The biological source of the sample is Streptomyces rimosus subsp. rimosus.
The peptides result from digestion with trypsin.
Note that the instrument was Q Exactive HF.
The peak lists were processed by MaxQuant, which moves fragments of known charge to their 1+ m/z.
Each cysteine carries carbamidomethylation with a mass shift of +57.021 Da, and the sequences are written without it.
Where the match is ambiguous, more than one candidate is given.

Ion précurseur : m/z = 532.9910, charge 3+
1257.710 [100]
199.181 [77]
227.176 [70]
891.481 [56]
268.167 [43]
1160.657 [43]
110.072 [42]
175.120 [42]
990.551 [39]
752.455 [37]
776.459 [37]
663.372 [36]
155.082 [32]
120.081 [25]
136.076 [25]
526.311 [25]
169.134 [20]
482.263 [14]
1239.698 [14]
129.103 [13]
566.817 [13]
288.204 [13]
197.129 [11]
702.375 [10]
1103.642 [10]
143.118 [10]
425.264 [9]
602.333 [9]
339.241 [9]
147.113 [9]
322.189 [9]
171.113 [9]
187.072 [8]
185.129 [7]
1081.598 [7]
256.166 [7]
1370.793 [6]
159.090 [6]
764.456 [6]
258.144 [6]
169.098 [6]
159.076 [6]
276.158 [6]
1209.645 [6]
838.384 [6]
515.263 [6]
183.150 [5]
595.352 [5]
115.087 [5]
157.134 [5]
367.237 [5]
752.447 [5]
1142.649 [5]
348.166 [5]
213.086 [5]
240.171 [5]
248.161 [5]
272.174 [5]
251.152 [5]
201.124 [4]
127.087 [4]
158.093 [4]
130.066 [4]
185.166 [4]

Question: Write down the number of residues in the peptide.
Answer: The peptide is 14 residues long.

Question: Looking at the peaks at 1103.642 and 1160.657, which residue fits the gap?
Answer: The gap equals 57.015 and corresponds to glycine (G), which has a residue mass of 57.021.

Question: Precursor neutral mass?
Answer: 1595.951 Da [(m/z − 1.00728) × 3].

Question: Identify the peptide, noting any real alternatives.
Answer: {"ILLPGLVDLHTHLR": 0.99}

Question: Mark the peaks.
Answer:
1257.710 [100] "y11"
199.181 [77] "a2"
227.176 [70] "b2"
891.481 [56] "y7"
268.167 [43] "internal LPG"
1160.657 [43] "y10"
110.072 [42] "imm(H)"
175.120 [42] "y1"
990.551 [39] "y8"
752.455 [37] "n/a"
776.459 [37] "y6"
663.372 [36] "y5"
155.082 [32] "internal PG"
120.081 [25] "n/a"
136.076 [25] "n/a"
526.311 [25] "y4"
169.134 [20] "n/a"
482.263 [14] "internal PGLVD"
1239.698 [14] "y11-H2O"
129.103 [13] "n/a"
566.817 [13] "n/a"
288.204 [13] "y2"
197.129 [11] "n/a"
702.375 [10] "n/a"
1103.642 [10] "y9"
143.118 [10] "internal GL-CO"
425.264 [9] "y3"
602.333 [9] "n/a"
339.241 [9] "n/a"
147.113 [9] "n/a"
322.189 [9] "n/a"
171.113 [9] "internal GL"
187.072 [8] "n/a"
185.129 [7] "n/a"
1081.598 [7] "n/a"
256.166 [7] "n/a"
1370.793 [6] "y12"
159.090 [6] "n/a"
764.456 [6] "n/a"
258.144 [6] "n/a"
169.098 [6] "n/a"
159.076 [6] "n/a"
276.158 [6] "n/a"
1209.645 [6] "n/a"
838.384 [6] "n/a"
515.263 [6] "n/a"
183.150 [5] "n/a"
595.352 [5] "n/a"
115.087 [5] "n/a"
157.134 [5] "n/a"
367.237 [5] "internal PGLV"
752.447 [5] "n/a"
1142.649 [5] "y10-H2O"
348.166 [5] "n/a"
213.086 [5] "n/a"
240.171 [5] "n/a"
248.161 [5] "n/a"
272.174 [5] "n/a"
251.152 [5] "internal LH"
201.124 [4] "n/a"
127.087 [4] "internal PG-CO"
158.093 [4] "y1-NH3"
130.066 [4] "n/a"
185.166 [4] "n/a"